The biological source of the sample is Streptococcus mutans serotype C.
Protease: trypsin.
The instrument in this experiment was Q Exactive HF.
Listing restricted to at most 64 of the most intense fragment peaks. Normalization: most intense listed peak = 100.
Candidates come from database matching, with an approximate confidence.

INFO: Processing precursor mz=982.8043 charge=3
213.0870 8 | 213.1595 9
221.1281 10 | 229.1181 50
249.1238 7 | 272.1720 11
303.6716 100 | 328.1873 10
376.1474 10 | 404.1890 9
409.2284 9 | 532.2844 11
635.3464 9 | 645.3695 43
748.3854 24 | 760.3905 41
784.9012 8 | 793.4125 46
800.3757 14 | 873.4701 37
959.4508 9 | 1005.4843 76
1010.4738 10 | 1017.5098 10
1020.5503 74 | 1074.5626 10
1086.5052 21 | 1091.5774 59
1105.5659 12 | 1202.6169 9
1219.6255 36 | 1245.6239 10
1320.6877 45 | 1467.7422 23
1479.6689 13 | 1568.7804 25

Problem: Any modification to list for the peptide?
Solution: Negative.

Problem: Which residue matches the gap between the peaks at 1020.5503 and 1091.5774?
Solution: Gap 71.0271: alanine (A), residue mass 71.0371.

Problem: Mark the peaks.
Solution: 404.1890 = y3+ +NDR; 532.2844 = y4+ +K; 645.3695 = y5+ +L; 760.3905 = y6+ +D; 873.4701 = y7+ +I; 1020.5503 = y8+ +F; 1091.5774 = y9+ +A; 1219.6255 = y10+ +Q; 1320.6877 = y11+ +T; 1467.7422 = y12+ +F; 1568.7804 = y13+ +T; 784.9012 = y13++; 229.1181 = b2+ +DI; 328.1873 = b3+ +V; 800.3757 = b7+; 1086.5052 = b10+ +ASQ; 1479.6689 = b13+ +YET; 1074.5626 = y9-NH3+; 1202.6169 = y10-NH3+; 213.1595 = internal-IV; 221.1281 = internal-TF-CO; 249.1238 = internal-TF

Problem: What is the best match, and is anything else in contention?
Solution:
1. DIVKDNDASQYETFTQAFIDLKNDR, near certain

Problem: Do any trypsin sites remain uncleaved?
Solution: Total missed: 2 (after K4 and K22).

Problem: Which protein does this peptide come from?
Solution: Amino acid ABC transporter substrate-binding protein (IGS65_002410, A0AAX1K3R8), residues 170 to 194.

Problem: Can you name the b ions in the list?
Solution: b2, b3, b7, b10 and b13.